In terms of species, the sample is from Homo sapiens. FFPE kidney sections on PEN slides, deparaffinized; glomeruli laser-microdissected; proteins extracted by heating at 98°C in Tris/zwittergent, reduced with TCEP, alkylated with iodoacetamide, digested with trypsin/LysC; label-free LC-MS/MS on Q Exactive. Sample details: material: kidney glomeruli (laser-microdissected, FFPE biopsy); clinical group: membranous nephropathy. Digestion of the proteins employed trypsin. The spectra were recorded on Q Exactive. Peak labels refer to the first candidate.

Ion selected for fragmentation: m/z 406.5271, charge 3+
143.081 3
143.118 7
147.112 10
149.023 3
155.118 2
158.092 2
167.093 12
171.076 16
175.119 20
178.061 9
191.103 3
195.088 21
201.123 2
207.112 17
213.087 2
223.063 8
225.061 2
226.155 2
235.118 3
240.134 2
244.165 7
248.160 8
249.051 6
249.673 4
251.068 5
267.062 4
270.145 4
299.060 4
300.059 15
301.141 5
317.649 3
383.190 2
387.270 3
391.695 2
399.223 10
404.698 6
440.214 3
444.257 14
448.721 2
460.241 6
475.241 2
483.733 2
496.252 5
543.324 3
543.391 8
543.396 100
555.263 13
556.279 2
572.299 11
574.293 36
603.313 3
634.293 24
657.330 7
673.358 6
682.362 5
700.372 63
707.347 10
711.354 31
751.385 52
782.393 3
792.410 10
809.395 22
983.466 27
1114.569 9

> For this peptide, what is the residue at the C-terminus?
It is arginine (R).

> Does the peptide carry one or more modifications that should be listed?
No, none.

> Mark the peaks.
y1 +R 175.119
y6 574.293
y7 +H 711.354
y8 +A 782.393
y8++ 391.695
y9++ +N 448.721
y10 +S 983.466
y1-NH3 158.092
y6-H2O 556.279
y8-NH3++ 383.190
y9-NH3++ 440.214
a2 207.112

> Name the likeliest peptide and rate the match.
AYSNAHGEAAAR, probability 99%

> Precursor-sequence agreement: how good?
Calculated m/z 406.5268 implies an error of +0.8 ppm.

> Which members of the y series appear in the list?
y1, y6, y7, y8, y9 and y10.

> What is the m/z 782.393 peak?
The annotation at m/z 782.393 is y8, which stands for the last 8 residues (AHGEAAAR), charge 1+.